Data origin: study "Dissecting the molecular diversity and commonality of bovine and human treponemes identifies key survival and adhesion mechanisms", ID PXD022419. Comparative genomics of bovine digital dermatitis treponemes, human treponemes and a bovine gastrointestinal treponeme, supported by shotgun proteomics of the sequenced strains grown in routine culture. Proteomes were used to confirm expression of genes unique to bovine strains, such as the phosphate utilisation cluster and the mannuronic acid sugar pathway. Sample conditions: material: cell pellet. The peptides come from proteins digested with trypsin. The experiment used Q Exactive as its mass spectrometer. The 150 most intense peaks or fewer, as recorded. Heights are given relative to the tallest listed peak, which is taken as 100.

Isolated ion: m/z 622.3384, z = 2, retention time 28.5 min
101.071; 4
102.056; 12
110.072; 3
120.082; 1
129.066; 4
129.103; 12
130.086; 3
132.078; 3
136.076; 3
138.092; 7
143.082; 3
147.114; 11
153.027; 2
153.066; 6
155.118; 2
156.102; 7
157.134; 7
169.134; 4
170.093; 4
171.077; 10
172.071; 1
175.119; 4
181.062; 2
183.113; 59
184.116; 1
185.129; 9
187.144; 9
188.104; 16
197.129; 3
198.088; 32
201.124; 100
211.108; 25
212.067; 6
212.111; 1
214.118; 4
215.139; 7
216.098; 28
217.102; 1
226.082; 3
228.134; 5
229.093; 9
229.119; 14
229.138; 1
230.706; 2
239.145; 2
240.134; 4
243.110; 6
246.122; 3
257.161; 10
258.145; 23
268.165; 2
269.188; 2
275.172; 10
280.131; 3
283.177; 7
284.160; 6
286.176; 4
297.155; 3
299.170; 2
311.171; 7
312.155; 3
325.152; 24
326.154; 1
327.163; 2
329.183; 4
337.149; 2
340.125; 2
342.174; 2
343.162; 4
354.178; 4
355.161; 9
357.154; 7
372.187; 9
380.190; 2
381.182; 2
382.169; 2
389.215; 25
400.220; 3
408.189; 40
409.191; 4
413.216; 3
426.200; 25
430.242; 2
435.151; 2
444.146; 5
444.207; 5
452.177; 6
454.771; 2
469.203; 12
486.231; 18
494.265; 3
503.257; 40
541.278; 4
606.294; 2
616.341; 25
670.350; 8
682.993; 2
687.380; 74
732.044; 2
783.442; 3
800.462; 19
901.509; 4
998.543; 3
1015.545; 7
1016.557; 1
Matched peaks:
y1 +K: 147.11
y2 +Q: 275.17
y3 +N: 389.22
y4 +N: 503.26
y5 +I: 616.34
y6 +A: 687.38
y7 +I: 800.46
y8 +T: 901.51
y9 +N: 1015.55
b2 +EV: 229.12
b3 +N: 343.16
b4 +T: 444.21
y1-H2O: 129.10
y1-NH3: 130.09
y2-H2O: 257.16
y2-NH3: 258.15
y3-NH3: 372.19
y4-NH3: 486.23
y6-NH3: 670.35
y7-NH3: 783.44
b2-H2O: 211.11
b3-H2O: 325.15
b4-H2O: 426.20
a1: 102.06
a2: 201.12
internal IA-CO: 157.13
internal IA: 185.13
internal TI-CO: 187.14
internal NT-CO: 188.10
internal TI-H2O: 197.13
internal NT-H2O: 198.09
internal VN: 214.12
internal TI: 215.14
internal NT: 216.10
internal IN: 228.13
internal NN: 229.09
internal NQ: 243.11
internal TIA-H2O: 268.17
internal TIA: 286.18
internal AIN: 299.17
internal NTI-H2O: 311.17
internal NTI: 329.18
internal NNQ: 357.15
internal NTIA: 400.22
internal AINN: 413.22
immonium Q: 101.07
b2-H2O 13C: 212.11
internal NT 13C: 217.10
internal IN 13C: 229.14
b3-H2O 13C: 326.15
y9 13C: 1016.56
Match: EVNTIAINNQK
ID confidence: 99%
Not ruled out: none
Mods: none
Calculated mass: 1242.6568 Da
Precursor error: +4.4 ppm
Share of listed intensity explained: 71%
Bonds covered: 9 of 10
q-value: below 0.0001